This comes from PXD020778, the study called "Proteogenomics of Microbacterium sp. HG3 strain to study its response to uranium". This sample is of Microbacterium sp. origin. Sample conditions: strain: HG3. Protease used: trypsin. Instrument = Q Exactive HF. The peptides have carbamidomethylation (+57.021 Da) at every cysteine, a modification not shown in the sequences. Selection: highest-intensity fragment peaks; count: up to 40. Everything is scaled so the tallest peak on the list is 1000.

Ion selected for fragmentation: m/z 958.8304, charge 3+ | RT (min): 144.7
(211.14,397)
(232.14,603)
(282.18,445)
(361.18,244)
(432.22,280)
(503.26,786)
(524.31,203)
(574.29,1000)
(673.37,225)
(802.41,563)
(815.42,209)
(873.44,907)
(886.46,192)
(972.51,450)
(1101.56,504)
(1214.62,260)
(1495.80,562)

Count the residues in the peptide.
Number of residues: 29.

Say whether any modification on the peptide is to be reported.
No modifications to list.

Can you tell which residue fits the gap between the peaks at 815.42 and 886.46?
Observed difference: 71.04. Matching residue: alanine (A). Residue mass: 71.04.

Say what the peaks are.
574.29  y6
873.44  y9
503.26  y5
232.14  y2
802.41  y8
1495.80  y15
1101.56  y11
972.51  y10
282.18  int. PLA
211.14  int. PL
432.22  y4
1214.62  y12
361.18  y3
673.37  y7
815.42  b8
524.31  int. PLALE
886.46  b9

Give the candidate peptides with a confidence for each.
DGTDVTLLAYGSSVPLALEVAEVAAAEGR (prob. 99%)

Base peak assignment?
The peak at m/z 574.29 is assigned to y6, which represents the last 6 residues (AAAEGR), charge 1+.

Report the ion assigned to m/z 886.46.
mz=886.46; ion=b9; description=the first 9 residues (DGTDVTLLA), charge 1+